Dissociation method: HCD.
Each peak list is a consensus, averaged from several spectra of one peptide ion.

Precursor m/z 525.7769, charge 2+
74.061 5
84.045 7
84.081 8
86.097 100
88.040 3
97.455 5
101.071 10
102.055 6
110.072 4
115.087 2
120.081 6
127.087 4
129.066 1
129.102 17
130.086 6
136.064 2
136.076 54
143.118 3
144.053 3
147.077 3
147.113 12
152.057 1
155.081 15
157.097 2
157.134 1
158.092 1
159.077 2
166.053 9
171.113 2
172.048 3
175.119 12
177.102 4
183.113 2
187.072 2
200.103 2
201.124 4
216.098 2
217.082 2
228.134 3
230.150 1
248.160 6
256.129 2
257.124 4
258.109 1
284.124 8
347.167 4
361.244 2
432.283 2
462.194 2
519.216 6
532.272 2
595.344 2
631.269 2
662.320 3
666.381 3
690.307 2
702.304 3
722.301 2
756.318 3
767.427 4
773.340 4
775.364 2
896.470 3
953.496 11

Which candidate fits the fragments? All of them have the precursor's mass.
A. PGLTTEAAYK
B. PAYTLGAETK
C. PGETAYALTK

Choose C, PGETAYALTK.

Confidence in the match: 99%
Annotation: immonium T (74.06), immonium E-H2O (84.05), immonium K-NH3 (84.08), immonium L/I (86.10), immonium E (102.06), a2 (127.09), y1-H2O (129.10), y1-NH3 (130.09), immonium Y (136.08), y1 (147.11), b2 (155.08), internal-GE-CO (159.08), internal-GE (187.07), y2-H2O (230.15), y2 (248.16), a3 (256.13), b3 (284.12), y3 (361.24), y4 (432.28), y5 (595.34), a7 (662.32), y6 (666.38), b7 (690.31), y7 (767.43), y8 (896.47), y9 (953.50)